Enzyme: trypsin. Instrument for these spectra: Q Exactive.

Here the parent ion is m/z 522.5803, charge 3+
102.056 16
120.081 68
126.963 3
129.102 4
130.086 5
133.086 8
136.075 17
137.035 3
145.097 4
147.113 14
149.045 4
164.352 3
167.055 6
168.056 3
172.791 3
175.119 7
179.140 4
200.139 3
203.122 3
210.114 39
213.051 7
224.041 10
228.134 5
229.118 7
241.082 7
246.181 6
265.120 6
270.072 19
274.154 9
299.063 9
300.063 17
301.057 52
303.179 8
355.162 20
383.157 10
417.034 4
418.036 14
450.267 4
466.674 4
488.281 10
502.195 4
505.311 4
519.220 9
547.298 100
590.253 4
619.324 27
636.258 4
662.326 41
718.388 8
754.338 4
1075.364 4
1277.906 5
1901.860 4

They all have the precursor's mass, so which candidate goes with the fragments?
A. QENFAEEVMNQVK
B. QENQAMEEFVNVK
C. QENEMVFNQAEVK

A, sequence QENFAEEVMNQVK. Matches among the b and y ions: 7 for A, 2 for B and 2 for C.

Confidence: 99%
Explained peaks: 102.06 = imm(E) | 120.08 = imm(F) | 129.10 = y1-H2O+ | 130.09 = y1-NH3+ | 147.11 = y1+ | 241.08 = b2-NH3+ | 246.18 = y2+ | 488.28 = y4+ | 502.20 = b4-NH3+ | 519.22 = b4+ | 590.25 = b5+ | 619.32 = y5+ | 718.39 = y6+